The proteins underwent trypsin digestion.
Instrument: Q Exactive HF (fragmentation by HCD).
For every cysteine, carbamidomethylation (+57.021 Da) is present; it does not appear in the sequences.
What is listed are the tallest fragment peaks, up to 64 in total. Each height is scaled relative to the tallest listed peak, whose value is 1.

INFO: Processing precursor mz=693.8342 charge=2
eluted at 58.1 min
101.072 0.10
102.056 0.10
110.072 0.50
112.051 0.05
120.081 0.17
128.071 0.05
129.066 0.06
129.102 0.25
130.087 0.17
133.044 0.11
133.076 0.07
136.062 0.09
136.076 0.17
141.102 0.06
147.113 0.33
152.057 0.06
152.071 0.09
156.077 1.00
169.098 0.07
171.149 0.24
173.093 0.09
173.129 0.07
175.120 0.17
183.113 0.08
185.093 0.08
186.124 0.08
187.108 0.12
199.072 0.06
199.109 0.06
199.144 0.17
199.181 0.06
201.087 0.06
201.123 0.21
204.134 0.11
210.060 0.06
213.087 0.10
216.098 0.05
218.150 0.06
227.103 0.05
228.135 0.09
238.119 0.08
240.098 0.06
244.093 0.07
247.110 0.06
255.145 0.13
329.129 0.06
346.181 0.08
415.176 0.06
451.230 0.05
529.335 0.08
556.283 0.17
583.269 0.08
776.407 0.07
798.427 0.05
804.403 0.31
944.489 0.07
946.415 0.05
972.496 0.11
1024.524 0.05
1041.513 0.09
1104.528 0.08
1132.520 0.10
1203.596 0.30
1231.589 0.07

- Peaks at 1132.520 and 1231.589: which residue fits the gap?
  The spacing comes out at 99.069. That corresponds to valine (V), residue mass 99.068.

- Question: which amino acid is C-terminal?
  H, histidine.

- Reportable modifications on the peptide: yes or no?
  No, none to report.

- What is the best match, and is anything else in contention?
  RANVDTFPACVH
Estimated confidence: almost certain, 99%

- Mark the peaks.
  imm. H = 110.072 | imm. F = 120.081 | imm. C(cam) = 133.044 | y1 = 156.077 | y2 = 255.145 | int(PAC) = 329.129 | y3 = 415.176 | b8²⁺ = 451.230 | b5 = 556.283 | y5 = 583.269 | a7 = 776.407 | b7 = 804.403 | y8 = 946.415 | b9 = 972.496 | a10 = 1104.528 | b10 = 1132.520 | a11 = 1203.596 | b11 = 1231.589

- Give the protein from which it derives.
  Large ribosomal subunit protein uL16 (rpl-10L, Q09533, Caenorhabditis elegans), residues 40 to 51.